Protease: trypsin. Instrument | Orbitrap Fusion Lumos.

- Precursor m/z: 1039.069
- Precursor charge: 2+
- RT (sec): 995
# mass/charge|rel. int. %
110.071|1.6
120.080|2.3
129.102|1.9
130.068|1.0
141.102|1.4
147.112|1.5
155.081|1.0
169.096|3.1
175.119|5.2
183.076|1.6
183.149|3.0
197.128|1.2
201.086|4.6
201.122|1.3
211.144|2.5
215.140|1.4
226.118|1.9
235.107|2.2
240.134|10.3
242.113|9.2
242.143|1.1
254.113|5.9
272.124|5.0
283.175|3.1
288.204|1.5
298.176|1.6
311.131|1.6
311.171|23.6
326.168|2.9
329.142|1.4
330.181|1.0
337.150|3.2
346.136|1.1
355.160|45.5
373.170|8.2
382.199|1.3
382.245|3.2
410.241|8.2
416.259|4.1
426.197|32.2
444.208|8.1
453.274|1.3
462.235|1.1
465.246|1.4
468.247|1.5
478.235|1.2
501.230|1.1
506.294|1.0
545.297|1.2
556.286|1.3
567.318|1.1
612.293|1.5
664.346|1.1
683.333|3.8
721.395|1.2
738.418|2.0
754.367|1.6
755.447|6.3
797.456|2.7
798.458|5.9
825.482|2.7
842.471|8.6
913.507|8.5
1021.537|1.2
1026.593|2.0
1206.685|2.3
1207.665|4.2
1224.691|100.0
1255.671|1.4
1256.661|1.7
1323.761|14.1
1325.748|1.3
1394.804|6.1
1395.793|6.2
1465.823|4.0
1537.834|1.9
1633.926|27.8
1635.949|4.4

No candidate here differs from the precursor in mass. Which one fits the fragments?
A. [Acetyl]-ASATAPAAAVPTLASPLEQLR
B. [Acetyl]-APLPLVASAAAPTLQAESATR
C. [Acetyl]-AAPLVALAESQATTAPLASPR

The answer is A, [Acetyl]-ASATAPAAAVPTLASPLEQLR.

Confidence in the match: 0.99
Ion assignments: internal-AP-CO = 141.102, internal-AP = 169.096, y1 = 175.119, b2-H2O = 183.076, internal-PL-CO = 183.149, internal-VP = 197.128, b2 = 201.086, internal-PL = 211.144, internal-TL = 215.140, internal-APA = 240.134, b3-H2O = 254.113, b3 = 272.124, y2 = 288.204, internal-VPT = 298.176, internal-APAA = 311.171, b4-H2O = 355.160, b4 = 373.170, internal-PAAAV = 410.241, y3 = 416.259, b5-H2O = 426.197, b5 = 444.208, internal-PLEQ = 468.247, y4 = 545.297, b7 = 612.293, b8 = 683.333, y6-NH3 = 738.418, b9 = 754.367, y6 = 755.447, y7 = 842.471, y8 = 913.507, y9 = 1026.593, y11-H2O = 1206.685, y11-NH3 = 1207.665, y11 = 1224.691, y12 = 1323.761, y13 = 1394.804, y14 = 1465.823, y16 = 1633.926